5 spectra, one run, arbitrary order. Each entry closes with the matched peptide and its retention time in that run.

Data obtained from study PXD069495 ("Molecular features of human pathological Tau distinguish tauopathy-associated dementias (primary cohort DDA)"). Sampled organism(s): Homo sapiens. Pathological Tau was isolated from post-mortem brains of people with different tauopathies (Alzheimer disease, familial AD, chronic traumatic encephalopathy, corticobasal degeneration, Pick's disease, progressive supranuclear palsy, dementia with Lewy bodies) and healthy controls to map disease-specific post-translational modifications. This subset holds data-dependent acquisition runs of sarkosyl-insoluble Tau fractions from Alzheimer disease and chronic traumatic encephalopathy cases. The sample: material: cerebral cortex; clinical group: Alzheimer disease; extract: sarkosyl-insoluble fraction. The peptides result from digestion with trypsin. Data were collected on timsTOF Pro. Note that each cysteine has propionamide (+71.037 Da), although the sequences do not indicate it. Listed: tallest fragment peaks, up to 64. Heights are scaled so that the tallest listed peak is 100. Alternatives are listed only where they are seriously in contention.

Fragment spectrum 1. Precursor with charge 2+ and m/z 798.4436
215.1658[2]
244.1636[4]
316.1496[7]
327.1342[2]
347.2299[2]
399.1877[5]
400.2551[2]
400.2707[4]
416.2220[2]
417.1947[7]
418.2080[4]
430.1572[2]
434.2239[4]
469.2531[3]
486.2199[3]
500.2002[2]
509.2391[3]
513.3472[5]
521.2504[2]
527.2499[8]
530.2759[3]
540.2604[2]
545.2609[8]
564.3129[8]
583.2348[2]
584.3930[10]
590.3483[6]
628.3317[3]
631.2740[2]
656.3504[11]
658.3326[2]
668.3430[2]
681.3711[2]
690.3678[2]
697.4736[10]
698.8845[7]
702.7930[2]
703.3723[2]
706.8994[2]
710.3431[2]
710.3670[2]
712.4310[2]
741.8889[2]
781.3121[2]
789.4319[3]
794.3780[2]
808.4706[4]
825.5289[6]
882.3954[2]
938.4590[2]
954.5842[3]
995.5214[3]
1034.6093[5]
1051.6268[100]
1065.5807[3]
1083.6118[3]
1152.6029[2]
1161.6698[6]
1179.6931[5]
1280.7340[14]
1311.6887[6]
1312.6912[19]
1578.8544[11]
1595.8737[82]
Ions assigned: [(244.1636, "y_2"), (400.2707, "y_3"), (513.3472, "y_4"), (584.3930, "y_5"), (697.4736, "y_6"), (825.5289, "y_7"), (954.5842, "y_8"), (1051.6268, "y_9"), (1179.6931, "y_10"), (590.3483, "y_10++"), (1280.7340, "y_11"), (316.1496, "b_3"), (417.1947, "b_4"), (545.2609, "b_5"), (1034.6093, "y_9-NH3"), (1161.6698, "y_10-H2O"), (399.1877, "b_4-H2O"), (527.2499, "b_5-H2O"), (882.3954, "b_8-NH3"), (668.3430, "b_12-NH3++"), (789.4319, "parent-H2O++"), (1595.8737, "parent")]
Top candidate: SLDTQPEQLALRPK
Assignment confidence: 0.99
Retention time: 42.1 min

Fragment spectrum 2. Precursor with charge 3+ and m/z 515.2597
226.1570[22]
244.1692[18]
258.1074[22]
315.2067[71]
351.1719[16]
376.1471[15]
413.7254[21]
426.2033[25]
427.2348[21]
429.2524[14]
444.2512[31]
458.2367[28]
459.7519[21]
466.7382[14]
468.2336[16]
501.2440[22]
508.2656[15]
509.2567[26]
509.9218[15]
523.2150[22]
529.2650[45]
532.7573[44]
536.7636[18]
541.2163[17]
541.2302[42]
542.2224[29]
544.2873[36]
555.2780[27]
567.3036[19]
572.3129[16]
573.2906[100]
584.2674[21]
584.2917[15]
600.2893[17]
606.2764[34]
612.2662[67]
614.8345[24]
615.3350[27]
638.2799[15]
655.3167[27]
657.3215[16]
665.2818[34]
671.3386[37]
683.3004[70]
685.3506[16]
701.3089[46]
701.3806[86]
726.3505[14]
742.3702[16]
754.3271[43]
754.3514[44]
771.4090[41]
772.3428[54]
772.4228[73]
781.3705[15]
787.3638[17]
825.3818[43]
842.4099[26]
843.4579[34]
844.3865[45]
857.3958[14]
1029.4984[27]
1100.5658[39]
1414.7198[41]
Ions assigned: [(244.1692, "y_2"), (315.2067, "y_3"), (444.2512, "y_4"), (573.2906, "y_5"), (701.3806, "y_6"), (772.4228, "y_7"), (843.4579, "y_8"), (1100.5658, "y_11"), (614.8345, "y_12++"), (1414.7198, "y_14"), (701.3089, "b_7"), (772.3428, "b_8"), (226.1570, "y_2-H2O"), (555.2780, "y_5-H2O"), (413.7254, "y_8-NH3++"), (426.2033, "b_4-H2O"), (541.2302, "b_5-H2O"), (612.2662, "b_6-H2O"), (683.3004, "b_7-H2O"), (754.3271, "b_8-H2O"), (825.3818, "b_9-H2O"), (606.2764, "b_12-H2O++"), (509.2567, "parent-H2O+++"), (258.1074, "internal DAA"), (615.3350, "y_12++ iso1")]
Top candidate: EGEKDAAAAKEEAPK
Assignment confidence: 0.99
Retention time: 1.7 min

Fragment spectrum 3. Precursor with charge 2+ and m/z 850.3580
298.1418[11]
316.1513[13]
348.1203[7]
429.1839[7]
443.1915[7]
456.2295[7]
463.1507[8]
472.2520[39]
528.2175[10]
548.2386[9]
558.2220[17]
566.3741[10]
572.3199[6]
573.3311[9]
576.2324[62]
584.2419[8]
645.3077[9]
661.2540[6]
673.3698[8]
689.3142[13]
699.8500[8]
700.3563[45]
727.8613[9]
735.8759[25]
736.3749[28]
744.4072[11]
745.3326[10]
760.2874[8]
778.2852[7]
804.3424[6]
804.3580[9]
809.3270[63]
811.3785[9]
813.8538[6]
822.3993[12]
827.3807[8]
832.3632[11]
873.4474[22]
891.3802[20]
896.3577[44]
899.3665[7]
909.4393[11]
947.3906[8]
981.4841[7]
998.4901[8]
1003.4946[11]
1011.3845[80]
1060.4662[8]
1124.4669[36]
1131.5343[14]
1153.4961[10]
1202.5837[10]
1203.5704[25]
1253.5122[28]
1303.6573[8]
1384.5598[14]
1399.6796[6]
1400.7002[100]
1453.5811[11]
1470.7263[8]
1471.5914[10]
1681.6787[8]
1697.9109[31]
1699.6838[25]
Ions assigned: [(809.3270, "y_6"), (896.3577, "y_7"), (1011.3845, "y_8"), (1124.4669, "y_9"), (1253.5122, "y_10"), (1384.5598, "y_11"), (1471.5914, "y_12"), (316.1513, "b_3"), (576.2324, "b_5"), (689.3142, "b_6"), (804.3424, "b_7"), (891.3802, "b_8"), (745.3326, "y_6-CH4SO"), (832.3632, "y_7-CH4SO"), (947.3906, "y_8-CH4SO"), (1060.4662, "y_9-CH4SO"), (1453.5811, "y_12-H2O"), (298.1418, "b_3-H2O"), (429.1839, "b_4-H2O"), (558.2220, "b_5-H2O"), (548.2386, "a_5"), (1699.6838, "parent"), (348.1203, "internal SME")]
Top candidate: DISMEIDSPENM(ox)M(ox)R
Assignment confidence: 0.99
Retention time: 49.4 min

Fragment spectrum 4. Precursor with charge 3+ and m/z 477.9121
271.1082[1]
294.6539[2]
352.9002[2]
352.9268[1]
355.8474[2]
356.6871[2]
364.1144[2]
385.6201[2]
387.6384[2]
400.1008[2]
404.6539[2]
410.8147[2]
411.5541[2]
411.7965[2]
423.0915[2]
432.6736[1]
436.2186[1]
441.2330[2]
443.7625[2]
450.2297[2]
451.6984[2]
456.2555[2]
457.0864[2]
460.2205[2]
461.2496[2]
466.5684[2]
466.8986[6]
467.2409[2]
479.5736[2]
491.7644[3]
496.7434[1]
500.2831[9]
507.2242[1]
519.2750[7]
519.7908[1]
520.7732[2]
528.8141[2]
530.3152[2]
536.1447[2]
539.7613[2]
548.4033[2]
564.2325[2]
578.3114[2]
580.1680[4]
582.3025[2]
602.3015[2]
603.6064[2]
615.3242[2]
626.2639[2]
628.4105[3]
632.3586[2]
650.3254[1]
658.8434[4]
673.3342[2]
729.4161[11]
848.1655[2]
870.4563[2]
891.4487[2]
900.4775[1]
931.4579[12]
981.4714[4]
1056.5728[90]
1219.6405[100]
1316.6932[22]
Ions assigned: [(519.2750, "y_4"), (632.3586, "y_5"), (729.4161, "y_6"), (500.2831, "y_8++"), (1056.5728, "y_9"), (1219.6405, "y_10"), (1316.6932, "y_11"), (658.8434, "y_11++"), (615.3242, "y_5-NH3"), (491.7644, "y_8-NH3++"), (650.3254, "y_11-NH3++")]
Top candidate: DPYGNRPLCIGR
Assignment confidence: 0.99
Retention time: 35.3 min

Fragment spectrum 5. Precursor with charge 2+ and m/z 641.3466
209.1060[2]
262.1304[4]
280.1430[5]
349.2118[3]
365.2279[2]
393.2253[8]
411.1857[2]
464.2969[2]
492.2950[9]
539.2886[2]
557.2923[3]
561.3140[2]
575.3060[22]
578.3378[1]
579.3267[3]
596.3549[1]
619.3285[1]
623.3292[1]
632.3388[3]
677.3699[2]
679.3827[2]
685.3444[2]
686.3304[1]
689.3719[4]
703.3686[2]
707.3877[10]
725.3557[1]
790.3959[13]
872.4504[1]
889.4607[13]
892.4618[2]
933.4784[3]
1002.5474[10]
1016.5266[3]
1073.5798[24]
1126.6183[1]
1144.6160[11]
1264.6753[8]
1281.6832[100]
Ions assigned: [(349.2118, "y_3"), (575.3060, "y_5"), (703.3686, "y_6"), (790.3959, "y_7"), (889.4607, "y_8"), (1002.5474, "y_9"), (1073.5798, "y_10"), (1144.6160, "y_11"), (209.1060, "b_2"), (280.1430, "b_3"), (393.2253, "b_4"), (492.2950, "b_5"), (579.3267, "b_6"), (707.3877, "b_7"), (933.4784, "b_9"), (557.2923, "y_5-H2O"), (685.3444, "y_6-H2O"), (686.3304, "y_6-NH3"), (872.4504, "y_8-NH3"), (1126.6183, "y_11-H2O"), (262.1304, "b_3-H2O"), (561.3140, "b_6-H2O"), (689.3719, "b_7-H2O"), (1016.5266, "b_10-H2O"), (365.2279, "a_4"), (464.2969, "a_5"), (632.3388, "parent-H2O++"), (1281.6832, "parent")]
Top candidate: HAALVSQPETTK
Assignment confidence: 0.99
Retention time: 13.8 min